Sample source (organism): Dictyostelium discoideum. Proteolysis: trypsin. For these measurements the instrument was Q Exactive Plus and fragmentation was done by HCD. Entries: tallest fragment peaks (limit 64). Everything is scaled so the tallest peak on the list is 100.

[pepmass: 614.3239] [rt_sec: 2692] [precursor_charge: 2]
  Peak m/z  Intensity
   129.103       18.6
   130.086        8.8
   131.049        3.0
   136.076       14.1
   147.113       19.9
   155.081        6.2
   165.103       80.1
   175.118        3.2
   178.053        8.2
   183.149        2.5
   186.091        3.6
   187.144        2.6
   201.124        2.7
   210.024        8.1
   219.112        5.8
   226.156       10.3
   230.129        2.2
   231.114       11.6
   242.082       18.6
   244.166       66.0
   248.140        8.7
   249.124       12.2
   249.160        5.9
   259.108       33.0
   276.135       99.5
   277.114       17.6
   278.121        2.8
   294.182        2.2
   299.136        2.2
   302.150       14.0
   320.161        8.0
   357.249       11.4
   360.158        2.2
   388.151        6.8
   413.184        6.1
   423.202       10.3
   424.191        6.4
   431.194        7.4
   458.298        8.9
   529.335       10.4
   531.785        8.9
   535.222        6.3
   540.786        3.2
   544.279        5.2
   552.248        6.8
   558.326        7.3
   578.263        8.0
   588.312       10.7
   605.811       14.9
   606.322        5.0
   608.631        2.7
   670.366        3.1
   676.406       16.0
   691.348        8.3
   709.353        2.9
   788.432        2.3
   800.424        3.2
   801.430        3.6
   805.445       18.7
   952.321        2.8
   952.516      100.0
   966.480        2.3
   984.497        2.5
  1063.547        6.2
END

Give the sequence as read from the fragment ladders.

The neutral mass is 1226.633 Da for the 2+ precursor at m/z 614.3239.

The y ladder begins at 19.018 (water plus a proton) and is read from the C-terminus:
y1 147.113: +128.095 = K
y2 244.166: +97.053 = P
y3 357.249: +113.083 = L/I
y4 458.298: +101.049 = T
y5 529.335: +71.037 = A
y6 676.406: +147.071 = F
y7 805.445: +129.039 = E
y8 952.516: +147.071 = F
Subtracting the last y ion from MH+: 275.12 = perhaps F + Q, or K + M(+15.99) (order unknown)

For the b series, read from the N-terminus and start from a proton (1.007):
b2 276.135: +275.128 = perhaps F + Q, or K + M(+15.99) (order unknown)
b3 423.202: +147.067 = F
b4 552.248: +129.046 = E
b(n) 984.497: +432.249 = a gap, left open
Step from the last b ion to MH+ less water: 225.13 = perhaps K + P (order unknown)

That gives <gap 275.128>FEFATLPK; these steps do not settle the rest. Any L could be I.

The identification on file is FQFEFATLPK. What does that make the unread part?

275.128 Da is FQ, whose residues add up to 275.127.
The peptide's calculated mass is 1226.634 Da.

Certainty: near certain
Assignments: 129.103 -> y1-H2O, 130.086 -> y1-NH3, 147.113 -> y1, 219.112 -> FA internal, 226.156 -> y2-H2O, 244.166 -> y2, 248.140 -> a2, 259.108 -> b2-NH3, 276.135 -> b2, 302.150 -> FAT-H2O internal, 320.161 -> FAT internal, 357.249 -> y3, 423.202 -> b3, 458.298 -> y4, 529.335 -> y5, 531.785 -> y9-H2O²⁺, 535.222 -> b4-NH3, 540.786 -> y9²⁺, 552.248 -> b4, 605.811 -> precursor-NH3²⁺, 676.406 -> y6, 805.445 -> y7, 952.516 -> y8, 966.480 -> b8-H2O, 984.497 -> b8, 1063.547 -> y9-NH3